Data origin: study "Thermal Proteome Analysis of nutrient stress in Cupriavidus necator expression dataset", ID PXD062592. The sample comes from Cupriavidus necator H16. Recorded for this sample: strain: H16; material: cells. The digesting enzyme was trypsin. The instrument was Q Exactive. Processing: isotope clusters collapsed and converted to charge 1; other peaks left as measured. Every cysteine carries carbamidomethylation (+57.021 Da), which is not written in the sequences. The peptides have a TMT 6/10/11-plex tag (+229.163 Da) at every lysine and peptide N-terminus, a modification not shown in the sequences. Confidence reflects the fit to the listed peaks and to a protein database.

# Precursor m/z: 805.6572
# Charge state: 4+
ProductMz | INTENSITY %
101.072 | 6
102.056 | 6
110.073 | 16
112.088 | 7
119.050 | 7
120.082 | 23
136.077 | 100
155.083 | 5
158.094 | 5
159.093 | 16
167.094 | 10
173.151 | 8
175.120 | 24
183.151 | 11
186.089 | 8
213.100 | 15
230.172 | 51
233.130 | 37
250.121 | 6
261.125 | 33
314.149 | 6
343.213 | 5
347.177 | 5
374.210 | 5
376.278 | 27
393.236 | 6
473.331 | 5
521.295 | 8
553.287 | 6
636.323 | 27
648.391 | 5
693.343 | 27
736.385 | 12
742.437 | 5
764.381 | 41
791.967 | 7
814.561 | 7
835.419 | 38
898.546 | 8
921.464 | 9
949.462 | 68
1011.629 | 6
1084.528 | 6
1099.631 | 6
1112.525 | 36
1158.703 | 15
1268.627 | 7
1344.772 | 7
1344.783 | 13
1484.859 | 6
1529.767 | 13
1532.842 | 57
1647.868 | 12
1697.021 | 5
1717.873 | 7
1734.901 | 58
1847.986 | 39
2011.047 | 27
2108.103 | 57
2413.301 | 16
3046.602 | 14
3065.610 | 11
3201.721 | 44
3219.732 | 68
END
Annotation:
175.120 y1+ +R
898.546 y5+
1011.629 y6+ +L
1158.703 y7+ +F
1344.772 y8+ +W
1532.842 y10+ +GM
1647.868 y11+ +D
1734.901 y12+ +S
1847.986 y13+ +L
2011.047 y14+ +Y
2108.103 y15+ +P
393.236 b1+ +Y
521.295 b2+ +Q
636.323 b3+ +D
693.343 b4+ +G
764.381 b5+ +A
835.419 b6+ +A
949.462 b7+ +N
1112.525 b8+ +Y
158.094 y1-NH3+
1717.873 y12-NH3+
736.385 a5+
921.464 a7+
1084.528 a8+
186.089 int AN
233.130 int YP-CO
261.125 int YP
314.149 int GAAN
374.210 int PYL
101.072 immonium Q
110.073 immonium H
112.088 immonium R-NH3
120.082 immonium F
136.077 immonium Y
159.093 immonium W
230.172 tag ion
Best match: YQDGAANYPYLSDGMWFLTQHKR
Probability: 0.99
PTMs: only the fixed ones
Molecular formula: C142[13C]8H217N35[15N]2O40S
Calculated monoisotopic mass: 3218.6013 Da
Precursor mass error: -0.5 ppm
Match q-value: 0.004
Protein's organism: Cupriavidus necator
Measured neutral mass: 3218.600 Da
Termini: one end was not made by the enzyme